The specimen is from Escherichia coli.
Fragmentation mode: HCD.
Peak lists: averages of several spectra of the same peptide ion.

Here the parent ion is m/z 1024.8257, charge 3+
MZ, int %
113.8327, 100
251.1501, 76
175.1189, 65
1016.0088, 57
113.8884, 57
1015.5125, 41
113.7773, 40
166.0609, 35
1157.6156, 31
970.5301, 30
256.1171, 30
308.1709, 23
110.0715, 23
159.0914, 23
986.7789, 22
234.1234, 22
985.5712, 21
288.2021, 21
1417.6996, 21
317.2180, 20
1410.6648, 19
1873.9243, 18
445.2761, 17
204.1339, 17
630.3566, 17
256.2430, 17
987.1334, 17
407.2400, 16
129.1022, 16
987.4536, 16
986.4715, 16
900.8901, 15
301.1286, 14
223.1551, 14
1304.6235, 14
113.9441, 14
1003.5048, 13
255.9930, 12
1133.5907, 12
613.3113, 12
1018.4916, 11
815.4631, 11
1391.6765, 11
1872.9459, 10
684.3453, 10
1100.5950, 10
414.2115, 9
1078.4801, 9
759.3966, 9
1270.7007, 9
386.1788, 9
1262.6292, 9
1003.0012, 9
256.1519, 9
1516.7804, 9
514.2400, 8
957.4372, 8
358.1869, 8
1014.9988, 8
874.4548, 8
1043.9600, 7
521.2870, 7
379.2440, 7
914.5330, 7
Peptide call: HGVNYSISSAC[Carbamidomethyl]ATSAHC[Carbamidomethyl]IGNAVEQIQLGK
Estimated confidence: 0.90
Molecular formula: C128H206N40O44S2 | Calculated mass: 3071.4553 Da | Explained intensity: 10% | From protein: 3-oxoacyl-[acyl-carrier-protein] synthase 1 (fabB, P0A953)
What each peak is:
ion	m/z
immonium H	110.0715
y1-H2O	129.1022
y2	204.1339
y3	317.2180
y4	445.2761
y7	815.4631
y8	914.5330
y9	985.5712